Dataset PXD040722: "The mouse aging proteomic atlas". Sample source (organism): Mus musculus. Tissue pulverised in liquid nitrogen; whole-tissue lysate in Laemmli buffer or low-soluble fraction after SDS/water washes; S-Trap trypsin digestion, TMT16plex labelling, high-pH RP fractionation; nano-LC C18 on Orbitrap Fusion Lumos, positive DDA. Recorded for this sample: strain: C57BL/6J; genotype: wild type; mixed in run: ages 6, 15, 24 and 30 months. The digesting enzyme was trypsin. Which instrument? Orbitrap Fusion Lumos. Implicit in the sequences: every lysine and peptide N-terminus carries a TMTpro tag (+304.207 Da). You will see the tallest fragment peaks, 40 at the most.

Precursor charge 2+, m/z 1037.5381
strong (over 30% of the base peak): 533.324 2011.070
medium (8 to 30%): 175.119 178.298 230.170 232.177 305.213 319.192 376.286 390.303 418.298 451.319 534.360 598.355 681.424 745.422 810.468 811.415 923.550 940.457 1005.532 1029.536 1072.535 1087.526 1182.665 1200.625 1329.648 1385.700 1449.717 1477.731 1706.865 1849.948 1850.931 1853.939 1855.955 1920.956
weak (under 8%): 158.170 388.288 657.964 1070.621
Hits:
1. IDYDEFLEFM(+15.99)K	0.99
Mods: oxidation on M10 | Elemental formula: C84[13C]14H146N14[15N]4O28S | Calculated mass: 2073.0626 Da | Error: -0.4 ppm | Explained intensity: 45% | Backbone bonds with an ion: 8 of 10 | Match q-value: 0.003 | Stretches of unproven order: Y3-D4, L7-E8
Labelled peaks: 451.319 (y1+) | 598.355 (y2+) | 745.422 (y3+) | 418.298 (b1+) | 533.324 (b2+) | 811.415 (b4+) | 940.457 (b5+) | 1087.526 (b6+) | 1329.648 (b8+) | 534.360 (y2-CH4SO+) | 681.424 (y3-CH4SO+) | 810.468 (y4-CH4SO+) | 923.550 (y5-CH4SO+) | 1070.621 (y6-CH4SO+) | 390.303 (a1+) | 1005.532 (p-CH4SO++) | 305.213 (tag ion)